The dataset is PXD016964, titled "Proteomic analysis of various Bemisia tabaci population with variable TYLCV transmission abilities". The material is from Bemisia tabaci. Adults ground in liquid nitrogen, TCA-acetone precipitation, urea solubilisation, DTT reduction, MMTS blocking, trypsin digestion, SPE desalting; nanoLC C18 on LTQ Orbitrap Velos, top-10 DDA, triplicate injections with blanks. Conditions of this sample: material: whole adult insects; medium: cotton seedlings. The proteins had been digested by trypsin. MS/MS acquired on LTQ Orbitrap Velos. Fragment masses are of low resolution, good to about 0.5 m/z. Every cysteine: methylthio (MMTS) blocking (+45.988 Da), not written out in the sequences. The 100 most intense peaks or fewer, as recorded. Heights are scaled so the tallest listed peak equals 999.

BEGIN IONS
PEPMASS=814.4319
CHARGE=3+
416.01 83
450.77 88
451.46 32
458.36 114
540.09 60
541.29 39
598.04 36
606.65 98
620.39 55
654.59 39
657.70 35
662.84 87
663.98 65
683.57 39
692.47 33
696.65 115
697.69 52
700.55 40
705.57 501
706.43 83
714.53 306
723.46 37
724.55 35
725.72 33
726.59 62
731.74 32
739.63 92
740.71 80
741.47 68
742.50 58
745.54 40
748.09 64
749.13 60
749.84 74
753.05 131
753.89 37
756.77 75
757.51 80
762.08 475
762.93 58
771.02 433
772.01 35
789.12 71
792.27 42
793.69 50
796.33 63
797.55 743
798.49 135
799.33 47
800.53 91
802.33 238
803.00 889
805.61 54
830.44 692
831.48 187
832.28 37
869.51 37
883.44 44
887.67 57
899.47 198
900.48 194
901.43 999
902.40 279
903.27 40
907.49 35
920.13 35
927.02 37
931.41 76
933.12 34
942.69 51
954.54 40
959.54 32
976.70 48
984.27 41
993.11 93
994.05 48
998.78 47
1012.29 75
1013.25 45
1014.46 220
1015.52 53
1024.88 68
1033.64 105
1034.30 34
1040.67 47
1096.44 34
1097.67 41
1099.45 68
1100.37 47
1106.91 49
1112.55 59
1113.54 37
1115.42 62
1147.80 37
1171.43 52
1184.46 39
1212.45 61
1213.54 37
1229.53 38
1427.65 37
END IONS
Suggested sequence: QTDLEDHFLINTIAPIMLTQK
Reliability: 99%
Other contenders: -
Elemental formula: C109H177N27O34S
Monoisotopic mass: 2440.2672 Da
Intensity explained: 52%
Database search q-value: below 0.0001
Organism: Bemisia tabaci
Neutral mass: 2440.274 Da
Annotation: 620.39 is y5 | 830.44 is y7 | 416.01 is y7^2+ | 901.43 is y8 | 1014.46 is y9 | 1229.53 is y11 | 802.33 is y14^2+ | 458.36 is b4 | 1099.45 is b9 | 1212.45 is b10 | 1427.65 is b12 | 714.53 is b12^2+ | 771.02 is b13^2+ | 1033.64 is b18^2+ | 662.84 is y12-18^2+ | 705.57 is b12-18^2+ | 762.08 is b13-18^2+ | 797.55 is b14-18^2+ | 831.48 is y7 M+1 | 902.40 is y8 M+1 | 1015.52 is y9 M+1 | 1100.37 is b9 M+1 | 1213.54 is b10 M+1